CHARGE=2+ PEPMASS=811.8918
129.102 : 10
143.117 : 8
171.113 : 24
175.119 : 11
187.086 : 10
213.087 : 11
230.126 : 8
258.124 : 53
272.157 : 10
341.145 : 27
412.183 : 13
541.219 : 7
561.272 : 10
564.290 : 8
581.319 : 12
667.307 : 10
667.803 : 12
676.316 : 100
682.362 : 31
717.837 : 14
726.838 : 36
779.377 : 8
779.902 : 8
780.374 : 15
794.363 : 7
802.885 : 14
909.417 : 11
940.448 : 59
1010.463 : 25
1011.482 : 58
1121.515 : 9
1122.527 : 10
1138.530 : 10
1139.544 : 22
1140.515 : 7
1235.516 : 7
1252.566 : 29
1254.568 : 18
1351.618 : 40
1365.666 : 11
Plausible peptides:
- AWINQTESETGTASK (90%)
Modifications: none
Calculated mass: 1621.7584 Da
Intensity explained: 35%
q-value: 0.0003
Precursor neutral mass: 1621.769 Da
Peaks accounted for:
y1-H2O	129.102
a2	230.126
b2	258.124
y7-NH3	676.316
y8	780.374
precursor-H2O++	802.885
y9	909.417
y10	1010.463
y11	1138.530
y12	1252.566

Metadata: The enzyme used for digestion was trypsin. The fragments were produced by HCD.